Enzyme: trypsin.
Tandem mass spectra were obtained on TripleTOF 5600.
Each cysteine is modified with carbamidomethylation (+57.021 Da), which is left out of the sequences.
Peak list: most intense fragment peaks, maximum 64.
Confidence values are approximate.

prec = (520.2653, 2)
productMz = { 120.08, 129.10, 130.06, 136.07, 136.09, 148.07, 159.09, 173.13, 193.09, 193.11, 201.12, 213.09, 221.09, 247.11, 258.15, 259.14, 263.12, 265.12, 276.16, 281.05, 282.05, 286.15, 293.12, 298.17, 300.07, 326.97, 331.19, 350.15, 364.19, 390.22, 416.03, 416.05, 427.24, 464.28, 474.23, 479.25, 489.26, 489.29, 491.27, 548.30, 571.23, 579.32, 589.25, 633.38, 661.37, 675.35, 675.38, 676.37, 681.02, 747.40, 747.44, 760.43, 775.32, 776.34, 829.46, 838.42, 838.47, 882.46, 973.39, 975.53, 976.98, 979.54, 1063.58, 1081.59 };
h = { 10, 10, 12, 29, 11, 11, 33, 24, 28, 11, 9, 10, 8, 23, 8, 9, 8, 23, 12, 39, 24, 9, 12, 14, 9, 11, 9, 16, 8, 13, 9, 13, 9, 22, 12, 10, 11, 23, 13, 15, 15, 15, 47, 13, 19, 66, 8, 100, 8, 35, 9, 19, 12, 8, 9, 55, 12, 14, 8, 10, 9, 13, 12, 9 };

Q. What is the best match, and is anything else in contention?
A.
  EYAPDIGFK (prob. 98%)

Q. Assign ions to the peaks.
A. 464.28 [y4] | 579.32 [y5] | 676.37 [y6] | 747.40 [y7] | 293.12 [b2] | 129.10 [y1-H2O] | 265.12 [a2] | 120.08 [Imm-F] | 136.07 [Imm-Y]